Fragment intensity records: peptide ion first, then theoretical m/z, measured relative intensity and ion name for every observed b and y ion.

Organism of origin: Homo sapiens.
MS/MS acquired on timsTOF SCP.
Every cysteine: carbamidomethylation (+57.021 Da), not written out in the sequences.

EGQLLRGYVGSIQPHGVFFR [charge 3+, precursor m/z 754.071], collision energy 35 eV
430.23 81 y7++
469.26 45 y3
550.80 87 y9++
580.81 74 b11++
625.35 21 y5
672.36 58 y12++
697.40 54 b6
701.38 70 b13++
753.90 100 y13++
754.42 97 b7
762.40 31 y6
846.94 38 b16++
859.46 35 y7
860.46 43 y15++
917.48 62 b8
987.52 45 y8
1100.60 34 y9

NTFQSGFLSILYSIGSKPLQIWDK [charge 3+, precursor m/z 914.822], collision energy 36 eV
448.22 12 y3
491.22 57 b4
578.26 66 b5
767.92 100 y13++
782.35 40 b7
981.06 68 y17++
982.46 53 b9
1126.62 80 y20++
1171.65 18 y10
1190.65 64 y21++
1571.81 9 b14

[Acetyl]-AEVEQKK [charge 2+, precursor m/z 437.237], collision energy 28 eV
275.21 22 y2
342.17 79 b3
403.27 54 y3
532.31 100 y4
631.38 35 y5
727.36 24 b6
760.42 97 y6

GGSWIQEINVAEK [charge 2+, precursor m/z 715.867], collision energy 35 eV
347.19 83 y3
388.16 67 b4
446.26 59 y4
501.25 58 b5
560.30 67 y5
673.39 47 y6
758.35 92 b7
802.43 64 y7
871.43 33 b8
930.49 100 y8
985.47 53 b9
1043.57 18 y9
1084.54 28 b10
1229.65 42 y10
1284.62 46 b12

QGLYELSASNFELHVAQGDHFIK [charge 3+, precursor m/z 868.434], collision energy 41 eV
260.20 59 y2
299.17 91 b3
462.23 76 b4
544.32 38 y4
576.30 58 y10++
591.28 61 b5
659.35 88 y5
704.36 54 b6
716.37 80 y6
795.38 63 b14++
827.92 58 y14++
844.43 15 y7
844.92 76 b15++
862.43 92 b8
871.44 100 y15++
915.47 42 y8
950.47 76 y17++
1007.01 61 y18++
1071.53 63 y19++
1151.60 35 y10
1153.07 71 y20++

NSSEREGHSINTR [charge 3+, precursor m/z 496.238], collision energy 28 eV
276.17 45 y2
390.21 51 y3
392.71 58 y7++
449.19 64 b8++
492.71 58 b9++
503.29 80 y4
535.28 4 y9++
549.25 43 b10++
590.33 94 y5
599.80 91 y10++
606.27 17 b11++
643.32 100 y11++
656.80 78 b12++
686.83 94 y12++
727.38 36 y6
760.32 31 b7
784.41 31 y7
897.38 24 b8
913.45 19 y8

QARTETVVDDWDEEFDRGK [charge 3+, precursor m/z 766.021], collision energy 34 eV
360.24 88 y3
443.24 100 b8++
500.76 80 b9++
687.34 58 b6
706.29 85 y11++
708.82 99 b12++
755.83 80 y12++
786.41 65 b7
885.48 54 b8
995.44 46 y8

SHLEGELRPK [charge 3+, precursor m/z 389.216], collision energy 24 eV
338.18 80 b3
400.27 57 y3
467.22 13 b4
471.27 84 y8++
513.35 72 y4
524.25 40 b5
642.39 34 y5
653.29 39 b6
699.41 47 y6
828.46 100 y7

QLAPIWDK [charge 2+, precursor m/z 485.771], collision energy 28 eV
242.15 64 b2
262.14 31 y2
313.19 48 b3
410.24 30 b4
448.22 65 y3
561.30 59 y4
658.36 96 y5
729.39 100 y6
824.43 51 b7
842.48 43 y7